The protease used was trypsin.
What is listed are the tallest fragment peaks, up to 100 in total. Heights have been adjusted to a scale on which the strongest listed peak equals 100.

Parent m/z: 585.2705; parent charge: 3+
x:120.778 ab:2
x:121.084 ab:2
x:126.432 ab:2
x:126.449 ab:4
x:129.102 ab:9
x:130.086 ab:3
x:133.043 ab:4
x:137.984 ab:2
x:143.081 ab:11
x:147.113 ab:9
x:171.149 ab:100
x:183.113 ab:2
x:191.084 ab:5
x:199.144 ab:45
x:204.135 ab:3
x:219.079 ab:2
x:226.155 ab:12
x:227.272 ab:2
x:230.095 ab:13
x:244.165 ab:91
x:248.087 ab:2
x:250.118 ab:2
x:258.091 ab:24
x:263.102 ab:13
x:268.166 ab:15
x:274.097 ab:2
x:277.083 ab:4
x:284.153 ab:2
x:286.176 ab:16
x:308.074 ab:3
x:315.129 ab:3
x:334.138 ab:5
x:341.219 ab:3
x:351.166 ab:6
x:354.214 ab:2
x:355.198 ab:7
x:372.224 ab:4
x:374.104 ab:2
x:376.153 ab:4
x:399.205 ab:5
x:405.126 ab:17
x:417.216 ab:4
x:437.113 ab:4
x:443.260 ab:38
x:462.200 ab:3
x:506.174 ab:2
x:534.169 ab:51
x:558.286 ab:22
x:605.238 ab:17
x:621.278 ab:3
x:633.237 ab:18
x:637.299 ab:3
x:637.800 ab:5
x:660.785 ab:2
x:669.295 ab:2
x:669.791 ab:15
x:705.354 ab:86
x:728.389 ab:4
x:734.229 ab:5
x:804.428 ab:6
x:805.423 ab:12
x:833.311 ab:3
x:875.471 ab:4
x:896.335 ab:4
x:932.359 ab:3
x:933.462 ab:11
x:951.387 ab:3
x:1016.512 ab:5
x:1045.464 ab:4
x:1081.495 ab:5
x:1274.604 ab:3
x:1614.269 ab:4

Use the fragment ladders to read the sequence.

The precursor sits at m/z 585.2705 with charge 3+, so the neutral mass is 1752.790 Da.

From the C-terminus, the y series, with water plus one proton (19.018) as its origin:
y1 147.113: +128.095 = K
y2 244.165: +97.052 = P
y3 372.224: +128.059 = Q
y4 443.260: +71.036 = A
y5 558.286: +115.026 = D
y6 705.354: +147.068 = F
y7 804.428: +99.074 = V
y8 933.462: +129.034 = E
The gap from the last y ion to the whole peptide (MH+) is 820.33, which corresponds to a gap (residues unknown)

b fragments, read from the N-terminus, starting with one proton (1.007):
b2 199.144: +198.137 = perhaps V + V
b3 286.176: +87.032 = S
b4 417.216: +131.040 = M

Joining the ladders at b 417.216 and y 933.462: 404.13 = a gap (residues unknown)

From these steps alone: [gap 198.137]SM[gap 404.13]EVFDAQPK.

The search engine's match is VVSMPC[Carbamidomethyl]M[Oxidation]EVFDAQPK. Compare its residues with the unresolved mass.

198.137: VV, 198.137 by calculation
404.13: PC[Carbamidomethyl]M[Oxidation], 404.119 by calculation
Total: 1752.789 Da calculated, 1752.790 Da from the precursor.

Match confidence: 99%
Peak assignments:
171.149  a2
244.165  y2
705.354  y6
534.169  int. PC[Carbamidomethyl]M[Oxidation]E
199.144  b2
443.260  y4
258.091  int. PC[Carbamidomethyl]
558.286  y5
633.237  int. PC[Carbamidomethyl]M[Oxidation]EV
405.126  int. PC[Carbamidomethyl]M[Oxidation]
286.176  b3
268.166  b3-18
263.102  int. FD
230.095  int. PC[Carbamidomethyl]-28
226.155  y2-18
933.462  y8
129.102  y1-18
147.113  y1
355.198  y3-17
804.428  y7
334.138  int. FDA
399.205  b4-18
191.084  int. SM-28
133.043  C(cam) immonium
277.083  int. M[Oxidation]E
376.153  int. M[Oxidation]EV
417.216  b4
437.113  int. C[Carbamidomethyl]M[Oxidation]E
372.224  y3
932.359  b8-18
130.086  y1-17
637.299  y11-64^2+
462.200  int. FDAQ
315.129  int. DAQ
308.074  int. C[Carbamidomethyl]M[Oxidation]
660.785  y11-17^2+
669.295  y11^2+
354.214  y3-18
219.079  int. SM